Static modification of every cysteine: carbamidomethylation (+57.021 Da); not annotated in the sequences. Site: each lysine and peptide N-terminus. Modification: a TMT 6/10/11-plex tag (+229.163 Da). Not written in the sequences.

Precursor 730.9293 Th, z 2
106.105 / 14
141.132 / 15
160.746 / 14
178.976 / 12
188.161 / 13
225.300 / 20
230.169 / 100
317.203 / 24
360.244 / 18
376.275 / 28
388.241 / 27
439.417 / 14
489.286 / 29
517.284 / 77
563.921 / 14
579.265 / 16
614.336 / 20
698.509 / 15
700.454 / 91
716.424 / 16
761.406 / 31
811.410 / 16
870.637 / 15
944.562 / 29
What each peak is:
y1: 376.28
y4: 700.45
b1: 317.20
b2: 388.24
b3: 517.28
b4: 614.34
b5: 761.41
a2: 360.24
a3: 489.29
whole tag: 230.17
Assignment: SAEPFPQVK [99%]
Mods: only the fixed ones
Precursor error: -0.0 ppm
Intensity explained: 67%
Backbone bonds with an ion: 6 of 8
Measured neutral mass: 1459.844 Da
Peptide ends: one end was not made by the enzyme
Residues the ladder does not order: P6-V8

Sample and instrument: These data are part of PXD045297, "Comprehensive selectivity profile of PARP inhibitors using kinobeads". The origin of the sample is Homo sapiens. Experimental condition: material: lysate mix of HEK293, K-562, HepG2 cells and placenta; method: kinobeads pull-down, TMT labelled. Digestion of the proteins employed trypsin.